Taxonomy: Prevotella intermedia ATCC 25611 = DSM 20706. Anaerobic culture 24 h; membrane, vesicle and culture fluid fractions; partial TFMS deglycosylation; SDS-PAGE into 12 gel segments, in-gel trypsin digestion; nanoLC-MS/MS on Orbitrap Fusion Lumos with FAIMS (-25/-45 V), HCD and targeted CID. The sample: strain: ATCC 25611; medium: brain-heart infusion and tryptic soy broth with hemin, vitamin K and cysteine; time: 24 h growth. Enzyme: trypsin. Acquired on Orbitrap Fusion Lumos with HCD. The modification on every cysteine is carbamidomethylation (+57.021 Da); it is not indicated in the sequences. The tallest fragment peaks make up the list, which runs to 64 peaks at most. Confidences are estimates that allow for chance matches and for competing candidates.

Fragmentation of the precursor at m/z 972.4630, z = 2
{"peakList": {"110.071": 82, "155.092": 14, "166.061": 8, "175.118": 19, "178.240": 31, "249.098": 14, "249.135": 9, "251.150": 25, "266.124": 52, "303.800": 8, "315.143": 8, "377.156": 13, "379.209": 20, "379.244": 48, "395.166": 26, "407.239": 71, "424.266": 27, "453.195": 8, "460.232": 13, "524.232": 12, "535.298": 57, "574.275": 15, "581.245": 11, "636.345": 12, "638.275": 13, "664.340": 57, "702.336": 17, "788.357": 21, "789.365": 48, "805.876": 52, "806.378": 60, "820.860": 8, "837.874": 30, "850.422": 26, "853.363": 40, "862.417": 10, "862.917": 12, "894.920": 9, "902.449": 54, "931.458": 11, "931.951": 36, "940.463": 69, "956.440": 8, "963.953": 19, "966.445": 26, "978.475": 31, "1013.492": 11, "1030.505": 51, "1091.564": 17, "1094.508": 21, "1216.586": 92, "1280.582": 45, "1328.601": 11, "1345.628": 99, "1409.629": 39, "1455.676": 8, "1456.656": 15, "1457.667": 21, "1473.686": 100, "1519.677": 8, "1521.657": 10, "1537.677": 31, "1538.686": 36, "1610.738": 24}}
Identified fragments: 1473.686 [y12-64]; 1345.628 [y11-64]; 1216.586 [y10-64]; 110.071 [Imm-H]; 407.239 [b4]; 940.463 [p-64^2+]; 806.378 [y13-64^2+ M+1]; 664.340 [b6]; 535.298 [b5]; 902.449 [y8-64]; 805.876 [y13-64^2+]; 1030.505 [y9-64]; 379.244 [a4]; 789.365 [y7-64]; 1280.582 [y10]; 853.363 [y7]; 1409.629 [y11]; 1538.686 [y12 M+1]; 978.475 [b8]; 1537.677 [y12]; 837.874 [y13^2+]; 395.166 [HQE internal]; 966.445 [y8]; 850.422 [b7]; 1610.738 [y13-64]; 1094.508 [y9]; 379.209 [IHQ internal]; 175.118 [y1]; 963.953 [p-17^2+]; 1091.564 [b9]; 702.336 [b12-17^2+]; 574.275 [y5-64]; 377.156 [HQE-18 internal]; 460.232 [y4-64]; 638.275 [y5]; 636.345 [a6]; 524.232 [y4]; 581.245 [HQEW internal]; 453.195 [y3]; 1519.677 [y12-18]
Sequence: GVIHQEWQLSQNAMM[Oxidation]R
ID confidence: 0.55
Competing matches: GVIHQEWQLSQNAM[Oxidation]MR (prob. 0.40)